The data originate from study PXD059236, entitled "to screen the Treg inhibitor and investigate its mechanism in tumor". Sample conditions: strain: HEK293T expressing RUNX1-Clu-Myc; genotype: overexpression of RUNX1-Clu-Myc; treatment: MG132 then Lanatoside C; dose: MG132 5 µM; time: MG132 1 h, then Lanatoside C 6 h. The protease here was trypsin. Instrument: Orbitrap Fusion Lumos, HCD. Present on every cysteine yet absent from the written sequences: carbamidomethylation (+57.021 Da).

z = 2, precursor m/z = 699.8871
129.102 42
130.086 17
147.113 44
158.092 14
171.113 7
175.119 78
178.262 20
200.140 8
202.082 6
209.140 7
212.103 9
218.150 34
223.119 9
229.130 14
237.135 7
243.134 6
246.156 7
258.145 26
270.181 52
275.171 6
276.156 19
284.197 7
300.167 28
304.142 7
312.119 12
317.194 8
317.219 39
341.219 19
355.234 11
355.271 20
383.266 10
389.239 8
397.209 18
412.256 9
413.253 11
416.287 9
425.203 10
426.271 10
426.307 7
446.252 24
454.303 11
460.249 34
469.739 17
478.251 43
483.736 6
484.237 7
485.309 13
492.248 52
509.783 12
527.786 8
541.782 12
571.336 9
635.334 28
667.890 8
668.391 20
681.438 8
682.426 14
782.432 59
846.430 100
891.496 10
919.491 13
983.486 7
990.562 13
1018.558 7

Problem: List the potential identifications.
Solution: M(ox)RIFAPNHVVAK
Conf.: 99%
Competing matches: -

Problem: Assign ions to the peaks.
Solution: y1 (147.11); y2 (218.15); y3 (317.22); y4 (416.29); b2 (304.14); b5 (635.33); b7 (846.43); b8 (983.49); b8²⁺ (492.25); b9²⁺ (541.78); y1-H2O (129.10); y1-NH3 (130.09); y2-H2O (200.14); b5-CH4SO (571.34); b6-CH4SO (668.39); b7-CH4SO (782.43); b8-CH4SO (919.49); b8-NH3²⁺ (483.74); b9-CH4SO (1018.56); precursor-CH4SO²⁺ (667.89); int(VVA) (270.18); b8-NH3²⁺ isotope (484.24)

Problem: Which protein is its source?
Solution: Large ribosomal subunit protein eL20 (RPL18A, Q02543), residues 30 to 41.

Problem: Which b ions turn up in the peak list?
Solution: b2, b5, b7, b8 and b9.